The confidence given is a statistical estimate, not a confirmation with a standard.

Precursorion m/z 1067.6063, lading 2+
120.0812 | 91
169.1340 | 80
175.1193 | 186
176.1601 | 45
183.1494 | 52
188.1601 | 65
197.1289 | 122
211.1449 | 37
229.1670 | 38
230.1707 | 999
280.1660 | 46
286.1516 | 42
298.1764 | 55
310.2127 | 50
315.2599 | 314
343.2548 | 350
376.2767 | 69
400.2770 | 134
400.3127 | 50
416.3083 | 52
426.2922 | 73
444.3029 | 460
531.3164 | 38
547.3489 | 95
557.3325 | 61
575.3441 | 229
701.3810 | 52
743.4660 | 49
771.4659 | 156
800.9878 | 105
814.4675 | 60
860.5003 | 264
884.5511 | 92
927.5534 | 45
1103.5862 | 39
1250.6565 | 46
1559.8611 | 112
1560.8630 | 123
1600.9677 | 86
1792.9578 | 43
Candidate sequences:
1. [+229.1629]-ITMPVIFNEPLSFLQR (0.99)
Elemental formula: C97[13C]4H161N22[15N]O25S
Monoisotopic mass: 2133.1859 Da
Share of listed intensity explained: 84%
Backbone bonds with an ion: 8 of 15
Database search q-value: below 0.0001
From protein: Oxysterol-binding protein-related protein 1 (Osbpl1a, Q91XL9)
Residues: 564-579
Observed mass: 2133.198 Da
Ion assignments: immonium F (120.0812); internal-PV-CO (169.1340); y1 (175.1193); internal-PL-CO (183.1494); internal-PV (197.1289); internal-PL (211.1449); intact tag (230.1707); internal-PLS-H2O (280.1660); y2-NH3 (286.1516); internal-PLS (298.1764); internal-PVI (310.2127); a1 (315.2599); b1 (343.2548); a2 (416.3083); b2-H2O (426.2922); b2 (444.3029); a3 (547.3489); b3-H2O (557.3325); b3 (575.3441); a5 (743.4660); b5 (771.4659); y7 (860.5003); b6 (884.5511); y9 (1103.5862); y10 (1250.6565); y13 (1559.8611); y13 M+1 (1560.8630)

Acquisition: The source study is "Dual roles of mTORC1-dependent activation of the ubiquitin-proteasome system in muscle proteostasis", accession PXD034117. The sample material stems from Mus musculus. Sample details: material: skeletal muscle. The proteins underwent trypsin digestion. The peptides were measured on Q Exactive HF.